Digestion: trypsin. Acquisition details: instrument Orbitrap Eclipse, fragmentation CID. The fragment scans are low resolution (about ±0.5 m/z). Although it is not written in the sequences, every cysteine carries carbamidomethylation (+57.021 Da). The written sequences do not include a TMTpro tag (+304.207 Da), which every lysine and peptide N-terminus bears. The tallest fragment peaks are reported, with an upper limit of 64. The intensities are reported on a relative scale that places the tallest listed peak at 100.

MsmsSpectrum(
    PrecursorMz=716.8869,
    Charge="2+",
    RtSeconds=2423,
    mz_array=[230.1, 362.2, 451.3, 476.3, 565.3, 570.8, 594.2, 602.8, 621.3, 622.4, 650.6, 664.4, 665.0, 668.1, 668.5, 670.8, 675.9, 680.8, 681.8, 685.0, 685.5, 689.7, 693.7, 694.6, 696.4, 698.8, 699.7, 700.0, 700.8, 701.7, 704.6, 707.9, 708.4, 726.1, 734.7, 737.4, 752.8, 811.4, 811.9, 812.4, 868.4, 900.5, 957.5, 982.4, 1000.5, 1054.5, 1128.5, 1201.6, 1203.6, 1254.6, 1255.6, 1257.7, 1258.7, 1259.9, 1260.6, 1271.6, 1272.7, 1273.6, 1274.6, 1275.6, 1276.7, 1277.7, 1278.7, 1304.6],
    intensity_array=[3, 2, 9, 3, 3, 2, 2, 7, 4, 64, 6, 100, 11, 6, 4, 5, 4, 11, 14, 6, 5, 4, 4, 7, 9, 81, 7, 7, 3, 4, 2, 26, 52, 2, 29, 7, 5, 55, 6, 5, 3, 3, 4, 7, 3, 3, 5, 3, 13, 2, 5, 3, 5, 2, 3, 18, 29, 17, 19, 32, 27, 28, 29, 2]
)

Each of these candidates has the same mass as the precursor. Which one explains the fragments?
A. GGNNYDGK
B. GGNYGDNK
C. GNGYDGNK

C, GNGYDGNK. In terms of matched b and y ions, the counts are 4 for A, 9 for B and 12 for C.

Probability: 99%
Explained peaks: 622.4 -> y3+; 811.4 -> b5+; 707.9 -> precursor-H2O++; 451.3 -> y1+; 696.4 -> b4+; 737.4 -> y4+; 982.4 -> b7+; 957.5 -> y6+; 1054.5 -> y7-NH3+; 565.3 -> y2+; 900.5 -> y5+; 476.3 -> b2+; 868.4 -> b6+; 362.2 -> b1+